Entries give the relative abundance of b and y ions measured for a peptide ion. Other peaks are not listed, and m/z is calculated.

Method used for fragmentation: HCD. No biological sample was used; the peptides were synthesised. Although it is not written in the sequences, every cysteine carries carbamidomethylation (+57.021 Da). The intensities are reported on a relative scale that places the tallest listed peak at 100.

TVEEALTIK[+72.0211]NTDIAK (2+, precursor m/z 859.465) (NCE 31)
147.11 (34) y(1)
201.12 (100) b(2)
218.15 (30) y(2)
330.17 (51) b(3)
331.23 (15) y(3)
446.26 (17) y(4)
459.21 (39) b(4)
529.29 (8) b(9)^2+
530.25 (48) b(5)
538.30 (1) y(9)^2+
547.31 (18) y(5)
586.31 (5) b(10)^2+
594.85 (2) y(10)^2+
643.33 (9) b(6)
661.35 (21) y(6)
857.46 (4) b(8)
861.47 (85) y(7)
974.55 (56) y(8)
1057.58 (12) b(9)
1075.60 (76) y(9)
1171.62 (1) b(10)
1188.68 (56) y(10)
1259.72 (9) y(11)
1272.67 (2) b(11)
1388.76 (23) y(12)
1500.78 (4) b(13)
1517.81 (10) y(13)

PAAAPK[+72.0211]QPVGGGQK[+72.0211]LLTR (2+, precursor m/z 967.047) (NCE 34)
169.10 (13) b(2)
175.12 (5) y(1)
240.13 (34) b(3)
276.17 (3) y(2)
311.17 (15) b(4)
389.25 (3) y(3)
408.22 (3) b(5)
502.33 (3) y(4)
599.35 (2) y(11)^2+
608.34 (3) b(6)
702.45 (2) y(5)
736.40 (4) b(7)
811.96 (7) y(14)^2+
830.51 (1) y(6)
847.48 (1) y(15)^2+
887.53 (3) y(7)
918.52 (1) y(17)^2+
944.55 (5) y(8)
1001.57 (18) y(9)
1100.64 (5) y(10)
1197.69 (100) y(11)
1325.75 (19) y(12)
1525.87 (6) y(13)
1622.92 (41) y(14)
1693.96 (3) y(15)
1765.00 (1) y(16)

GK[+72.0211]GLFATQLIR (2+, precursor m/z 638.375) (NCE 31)
175.12 (20) y(1)
258.14 (41) b(2)
288.16 (1) b(5)^2+
288.20 (8) y(2)
315.17 (70) b(3)
315.70 (1) y(5)^2+
401.29 (2) y(3)
424.75 (1) y(7)^2+
428.25 (8) b(4)
494.78 (1) b(9)^2+
529.35 (4) y(4)
575.32 (2) b(5)
630.39 (28) y(5)
646.36 (1) b(6)
701.43 (38) y(6)
747.40 (1) b(7)
848.50 (74) y(7)
875.46 (2) b(8)
961.58 (21) y(8)
1018.60 (100) y(9)
1101.63 (1) b(10)

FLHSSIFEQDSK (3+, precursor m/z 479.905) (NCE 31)
147.11 (57) y(1)
175.09 (1) y(3)^2+
234.14 (39) y(2)
243.13 (100) b(4)^2+
261.16 (2) b(2)
286.64 (1) b(5)^2+
343.19 (6) b(6)^2+
349.17 (9) y(3)
377.17 (8) y(6)^2+
398.22 (19) b(3)
416.72 (1) b(7)^2+
433.72 (1) y(7)^2+
477.23 (22) y(4)
477.23 (22) y(8)^2+
485.25 (14) b(4)
572.28 (21) b(5)
589.28 (9) y(10)^2+
606.27 (33) y(5)
685.37 (17) b(6)
753.34 (31) y(6)
832.44 (4) b(7)
866.43 (1) y(7)
953.46 (1) y(8)
961.48 (1) b(8)
1040.49 (1) y(9)